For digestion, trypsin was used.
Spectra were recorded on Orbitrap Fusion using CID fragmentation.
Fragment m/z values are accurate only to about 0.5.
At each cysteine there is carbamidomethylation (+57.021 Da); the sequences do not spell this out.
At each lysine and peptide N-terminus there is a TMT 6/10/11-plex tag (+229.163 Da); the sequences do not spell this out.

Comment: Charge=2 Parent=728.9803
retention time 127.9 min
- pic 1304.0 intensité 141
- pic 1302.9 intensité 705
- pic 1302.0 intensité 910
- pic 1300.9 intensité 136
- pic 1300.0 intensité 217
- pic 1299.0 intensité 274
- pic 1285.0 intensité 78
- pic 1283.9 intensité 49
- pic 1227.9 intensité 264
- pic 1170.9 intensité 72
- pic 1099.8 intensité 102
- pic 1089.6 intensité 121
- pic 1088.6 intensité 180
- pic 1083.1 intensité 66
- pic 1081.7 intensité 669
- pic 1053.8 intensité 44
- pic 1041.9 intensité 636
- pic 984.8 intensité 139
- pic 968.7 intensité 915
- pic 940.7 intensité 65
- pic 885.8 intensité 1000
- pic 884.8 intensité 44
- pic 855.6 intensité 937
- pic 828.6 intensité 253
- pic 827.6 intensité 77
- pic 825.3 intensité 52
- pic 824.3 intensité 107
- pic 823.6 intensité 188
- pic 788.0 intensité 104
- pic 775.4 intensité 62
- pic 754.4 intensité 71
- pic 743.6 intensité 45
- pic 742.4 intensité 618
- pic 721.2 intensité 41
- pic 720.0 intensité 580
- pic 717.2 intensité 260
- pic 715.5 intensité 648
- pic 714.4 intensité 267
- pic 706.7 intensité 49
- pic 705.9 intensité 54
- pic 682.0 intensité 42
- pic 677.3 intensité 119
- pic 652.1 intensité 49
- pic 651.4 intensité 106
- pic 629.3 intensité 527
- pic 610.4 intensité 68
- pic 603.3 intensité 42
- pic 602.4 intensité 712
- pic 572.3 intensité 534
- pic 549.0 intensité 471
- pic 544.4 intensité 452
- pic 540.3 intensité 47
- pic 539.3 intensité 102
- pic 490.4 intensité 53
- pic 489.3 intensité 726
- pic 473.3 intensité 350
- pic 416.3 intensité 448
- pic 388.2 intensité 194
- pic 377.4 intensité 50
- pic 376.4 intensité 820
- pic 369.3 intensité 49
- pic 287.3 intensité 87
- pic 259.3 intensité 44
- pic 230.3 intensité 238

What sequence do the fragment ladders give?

The neutral mass is 1455.946 Da for the 2+ precursor at m/z 728.9803.

The y series is read from the C-terminus and starts from water plus a proton (19.018):
y1 376.4: +357.4 = K(+229.16)
y2 489.3: +112.9 = L/I
y3 602.4: +113.1 = L/I
y4 715.5: +113.1 = L/I
y5 828.6: +113.1 = L/I
y6 885.8: +57.2 = G
y7 984.8: +99.0 = V
y8 1041.9: +57.1 = G
y9 1170.9: +129.0 = E
MH+ exceeds the last y ion by 286.1, corresponding to G with the terminal +229.16

b fragments, read from the N-terminus, starting with one proton (1.007):
b1 287.3: +286.3 = G with the terminal +229.16
b2 416.3: +129.0 = E
b3 473.3: +57.0 = G
b4 572.3: +99.0 = V
b5 629.3: +57.0 = G
b6 742.4: +113.1 = L/I
b7 855.6: +113.2 = L/I
b8 968.7: +113.1 = L/I
b9 1081.7: +113.0 = L/I
(MH+ - H2O) less the final b ion: 357.2 = K(+229.16)

The peptide matched here is GEGVGLLLLK; its mass is calculated as 1455.943 Da. The ladders do not distinguish L from I.

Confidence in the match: 99%
Fragment ions:
y1 376.4
y2 489.3
y3 602.4
y4 715.5
y5 828.6
y6 885.8
y7 984.8
y8 1041.9
y9 1170.9
b1 287.3
b2 416.3
b3 473.3
b4 572.3
b5 629.3
b6 742.4
b7 855.6
b8 968.7
b9 1081.7
a1 259.3
a2 388.2
a4 544.4
a6 714.4
a7 827.6
a8 940.7
a9 1053.8
parent-H2O²⁺ 720.0
y1 M+1 377.4
y2 M+1 490.4
y3 M+1 603.3
b6 M+1 743.6